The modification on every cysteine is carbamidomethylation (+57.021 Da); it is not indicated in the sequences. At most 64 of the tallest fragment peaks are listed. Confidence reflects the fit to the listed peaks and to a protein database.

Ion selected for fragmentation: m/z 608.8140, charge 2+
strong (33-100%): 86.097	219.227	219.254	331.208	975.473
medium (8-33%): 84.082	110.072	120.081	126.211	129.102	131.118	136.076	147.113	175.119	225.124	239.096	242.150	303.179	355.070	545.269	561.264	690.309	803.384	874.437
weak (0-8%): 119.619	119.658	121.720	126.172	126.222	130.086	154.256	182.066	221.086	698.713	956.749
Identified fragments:
m/z 86.097: imm(L/I)
m/z 975.473: y8
m/z 690.309: y5
m/z 175.119: y1
m/z 242.150: b2
m/z 303.179: y2
m/z 225.124: b2-NH3
m/z 874.437: y7
m/z 803.384: y6
m/z 561.264: y4
What it could be:
* IQTALEEEQR (prob. 99%)
Calculated monoisotopic mass: 1215.6095 Da
Intensity explained: 40%
Cleavages seen: 7 of 9
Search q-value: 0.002
Observed mass: 1215.613 Da
Peptide ends: one end was not made by the enzyme
Residues whose order the peaks leave open: I1-Q2

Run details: This one is from Drosophila melanogaster. Conditions of this sample: material: flight muscle. The protease here was trypsin. Measured on Q Exactive HF (HCD).